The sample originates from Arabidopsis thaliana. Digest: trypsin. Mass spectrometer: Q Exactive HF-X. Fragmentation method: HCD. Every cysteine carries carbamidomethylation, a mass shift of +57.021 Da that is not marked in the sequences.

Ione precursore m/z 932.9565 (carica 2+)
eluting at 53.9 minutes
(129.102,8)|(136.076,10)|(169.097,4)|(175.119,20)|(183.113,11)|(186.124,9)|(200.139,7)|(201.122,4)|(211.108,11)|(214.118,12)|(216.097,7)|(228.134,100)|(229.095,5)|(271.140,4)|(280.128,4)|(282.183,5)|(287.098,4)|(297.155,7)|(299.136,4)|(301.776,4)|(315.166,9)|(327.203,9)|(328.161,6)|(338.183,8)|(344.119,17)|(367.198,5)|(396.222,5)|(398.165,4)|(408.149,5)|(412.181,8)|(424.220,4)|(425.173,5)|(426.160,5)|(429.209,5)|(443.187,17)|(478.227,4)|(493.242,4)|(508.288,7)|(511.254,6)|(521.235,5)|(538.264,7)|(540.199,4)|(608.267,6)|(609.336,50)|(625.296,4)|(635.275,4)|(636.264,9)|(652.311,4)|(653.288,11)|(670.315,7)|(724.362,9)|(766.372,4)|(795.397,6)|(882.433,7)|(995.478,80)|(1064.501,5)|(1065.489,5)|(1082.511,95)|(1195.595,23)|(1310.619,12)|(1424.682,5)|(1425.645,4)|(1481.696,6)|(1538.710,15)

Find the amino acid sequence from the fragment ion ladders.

The precursor ion at m/z 932.9565 carries charge 2+, so its neutral mass is 1863.898 Da.

y-ion ladder, read starting at the C-terminus, from H2O plus a proton (19.018):
y1 175.119: +156.101 = R
y2 338.183: +163.064 = Y
y4 508.288: +170.105 = a mass that would fit A + V, or G + L/I
y5 609.336: +101.048 = T
y6 724.362: +115.026 = D
y7 795.397: +71.035 = A
y8 882.433: +87.036 = S
y9 995.478: +113.045 = P(+15.99)
y10 1082.511: +87.033 = S
y11 1195.595: +113.084 = L/I
y12 1310.619: +115.024 = D
y14 1481.696: +171.077 = a mass that would fit G + N
y15 1538.710: +57.014 = G
End of the y ladder to MH+: 326.20 = residues not identified by this step

b ladder, read from the N-terminal end, beginning with a proton (1.007):
b2 228.134: +227.127 = a mass that would fit A + R, or L/I + N, or Q + V
b3 327.203: +99.069 = V
b? 670.315: +343.112 = residues not identified by this step

Result: <gap 227.127>VG<gap 171.077>DLSP[+15.9949]SADT<gap 170.105>YR, incomplete where a mass is shown. Any L could be I.

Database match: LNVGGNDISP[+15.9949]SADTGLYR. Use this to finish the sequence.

227.127 Da is LN, whose residues add up to 227.127.
171.077 Da is GN, whose residues add up to 171.064.
170.105 Da is GL, whose residues add up to 170.106.
The whole peptide comes to 1863.896 Da, against 1863.898 measured.

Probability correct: 0.90
Peak identities:
175.119  y1
338.183  y2
508.288  y4
609.336  y5
724.362  y6
795.397  y7
882.433  y8
995.478  y9
1082.511  y10
1195.595  y11
1310.619  y12
1481.696  y14
1538.710  y15
228.134  b2
327.203  b3
670.315  b7
1064.501  y10-H2O
1065.489  y10-NH3
211.108  b2-NH3
367.198  b4-NH3
424.220  b5-NH3
538.264  b6-NH3
652.311  b7-H2O
653.288  b7-NH3
766.372  b8-NH3
200.139  a2
183.113  int. IS-H2O
186.124  int. NV-CO
201.122  int. IS
214.118  int. NV
229.095  int. GGN
271.140  int. NVG
287.098  int. GND
328.161  int. NVGG
344.119  int. GGND
136.076  immonium Y